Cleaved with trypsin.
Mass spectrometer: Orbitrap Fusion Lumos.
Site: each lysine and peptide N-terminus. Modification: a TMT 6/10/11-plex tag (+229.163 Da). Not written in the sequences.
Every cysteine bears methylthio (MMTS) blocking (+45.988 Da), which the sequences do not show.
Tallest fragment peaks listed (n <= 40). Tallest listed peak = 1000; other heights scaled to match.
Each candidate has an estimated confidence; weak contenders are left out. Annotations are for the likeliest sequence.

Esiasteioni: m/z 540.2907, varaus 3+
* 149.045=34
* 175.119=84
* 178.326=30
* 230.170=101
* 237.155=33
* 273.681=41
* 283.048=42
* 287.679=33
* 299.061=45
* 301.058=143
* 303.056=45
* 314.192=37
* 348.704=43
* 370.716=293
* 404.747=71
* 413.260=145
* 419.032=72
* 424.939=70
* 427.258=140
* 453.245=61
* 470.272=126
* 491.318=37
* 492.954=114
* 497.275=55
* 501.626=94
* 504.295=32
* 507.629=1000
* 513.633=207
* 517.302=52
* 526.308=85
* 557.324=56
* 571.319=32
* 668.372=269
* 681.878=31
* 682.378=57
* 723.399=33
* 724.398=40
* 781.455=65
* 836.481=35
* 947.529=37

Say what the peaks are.
y1 175.119
y4 470.272
y5 571.319
y6 668.372
y7 781.455
b2++ 237.155
b3++ 287.679
y4-NH3 453.245
y9-H3PO4 947.529
b3-NH3 557.324
b5-H3PO4++ 370.716
b6-H3PO4++ 427.258
b8-H3PO4++ 526.308
p-H3PO4+++ 507.629
tag ion 230.170

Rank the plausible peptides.
SRTPS(ph)LPTPPTR [0.98]

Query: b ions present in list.
b2 and b3.